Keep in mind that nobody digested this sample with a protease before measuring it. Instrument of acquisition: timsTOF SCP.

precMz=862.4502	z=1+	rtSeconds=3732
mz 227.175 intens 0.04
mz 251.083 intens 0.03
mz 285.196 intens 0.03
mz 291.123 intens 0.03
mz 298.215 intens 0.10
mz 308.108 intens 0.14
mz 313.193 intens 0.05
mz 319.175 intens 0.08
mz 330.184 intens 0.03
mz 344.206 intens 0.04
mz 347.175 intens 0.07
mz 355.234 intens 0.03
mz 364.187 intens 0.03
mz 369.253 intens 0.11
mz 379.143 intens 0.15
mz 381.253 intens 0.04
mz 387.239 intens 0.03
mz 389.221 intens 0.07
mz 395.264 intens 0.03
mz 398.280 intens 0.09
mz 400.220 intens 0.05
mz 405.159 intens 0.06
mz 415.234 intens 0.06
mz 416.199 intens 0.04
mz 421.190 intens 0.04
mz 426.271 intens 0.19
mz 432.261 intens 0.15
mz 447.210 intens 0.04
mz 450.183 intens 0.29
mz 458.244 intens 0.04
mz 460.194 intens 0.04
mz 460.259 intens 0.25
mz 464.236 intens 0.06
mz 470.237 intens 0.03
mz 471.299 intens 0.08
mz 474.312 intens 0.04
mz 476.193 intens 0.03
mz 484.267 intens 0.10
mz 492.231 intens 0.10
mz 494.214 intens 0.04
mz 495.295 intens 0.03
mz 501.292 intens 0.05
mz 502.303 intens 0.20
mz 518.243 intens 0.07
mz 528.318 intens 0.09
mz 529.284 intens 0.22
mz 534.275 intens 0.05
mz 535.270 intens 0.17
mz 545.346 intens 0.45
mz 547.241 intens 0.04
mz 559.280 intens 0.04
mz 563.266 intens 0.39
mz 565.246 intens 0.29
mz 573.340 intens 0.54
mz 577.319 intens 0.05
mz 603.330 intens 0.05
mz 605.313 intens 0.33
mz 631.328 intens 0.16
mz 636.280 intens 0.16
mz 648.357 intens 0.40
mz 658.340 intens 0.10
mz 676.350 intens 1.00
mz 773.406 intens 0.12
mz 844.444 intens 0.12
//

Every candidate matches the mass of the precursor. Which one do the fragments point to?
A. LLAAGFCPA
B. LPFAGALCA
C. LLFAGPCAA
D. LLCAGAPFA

A, peptide LLAAGFCPA.

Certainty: 99%
Annotation:
b7	676.350
b6	573.340
a6	545.346
a7	648.357
y6	565.246
b5	426.271
y7	636.280
int AGFC	379.143
int GFC	308.108
prec-H2O	844.444
b8	773.406
b4	369.253
b7-H2O	658.340
b3	298.215
a5	398.280
int AAGF	347.175
int GFCP	405.159
int LAAG	313.193
y5	494.214
b2	227.175